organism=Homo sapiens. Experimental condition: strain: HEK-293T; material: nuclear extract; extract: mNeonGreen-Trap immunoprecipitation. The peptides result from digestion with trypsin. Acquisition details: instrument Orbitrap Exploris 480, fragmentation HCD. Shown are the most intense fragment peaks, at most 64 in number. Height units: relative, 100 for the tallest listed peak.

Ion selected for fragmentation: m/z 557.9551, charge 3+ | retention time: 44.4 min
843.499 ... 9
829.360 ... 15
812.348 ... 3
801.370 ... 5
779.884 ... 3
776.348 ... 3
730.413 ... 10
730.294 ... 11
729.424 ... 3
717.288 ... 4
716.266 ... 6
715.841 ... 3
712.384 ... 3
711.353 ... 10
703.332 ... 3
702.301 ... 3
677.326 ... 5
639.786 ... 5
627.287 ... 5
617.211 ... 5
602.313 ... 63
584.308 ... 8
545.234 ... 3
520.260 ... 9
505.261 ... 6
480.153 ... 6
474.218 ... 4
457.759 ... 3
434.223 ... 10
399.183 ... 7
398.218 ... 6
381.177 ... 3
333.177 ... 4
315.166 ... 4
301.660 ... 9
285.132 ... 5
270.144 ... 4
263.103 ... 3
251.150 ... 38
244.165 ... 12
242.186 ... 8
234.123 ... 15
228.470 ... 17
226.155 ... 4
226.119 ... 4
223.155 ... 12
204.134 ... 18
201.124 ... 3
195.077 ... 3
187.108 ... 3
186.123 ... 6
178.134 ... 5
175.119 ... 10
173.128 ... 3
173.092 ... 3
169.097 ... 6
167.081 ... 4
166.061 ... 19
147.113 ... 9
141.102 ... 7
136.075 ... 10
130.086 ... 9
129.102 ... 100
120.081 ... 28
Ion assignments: 147.113 is y1; 204.134 is y2; 333.177 is y3; 434.223 is y4; 505.261 is y5; 602.313 is y6; 301.660 is y6(2+); 730.413 is y7; 843.499 is y8; 711.353 is y13(2+); 779.884 is y14(2+); 520.260 is y14(3+); 251.150 is b2; 398.218 is b3; 627.287 is b5; 730.294 is b6; 829.360 is b7; 584.308 is b10(2+); 129.102 is y1-18; 130.086 is y1-17; 186.123 is y2-18; 187.108 is y2-17; 315.166 is y3-18; 812.348 is b7-17; 223.155 is a2; 702.301 is a6; 801.370 is a7; 141.102 is PA-28 internal; 169.097 is PA internal; 173.092 is AT internal; 226.155 is KP internal; 242.186 is LK internal; 263.103 is FD internal; 270.144 is PAT internal; 285.132 is HF internal; 480.153 is FDNC internal; 120.081 is imm(F)
First choice: LHFDNCVLKPATEGK
Reliability: near certain
Calculated monoisotopic mass: 1670.8450 Da
Error: -0.9 ppm
Intensity explained: 74%
Species: Homo sapiens
Precursor neutral mass: 1670.843 Da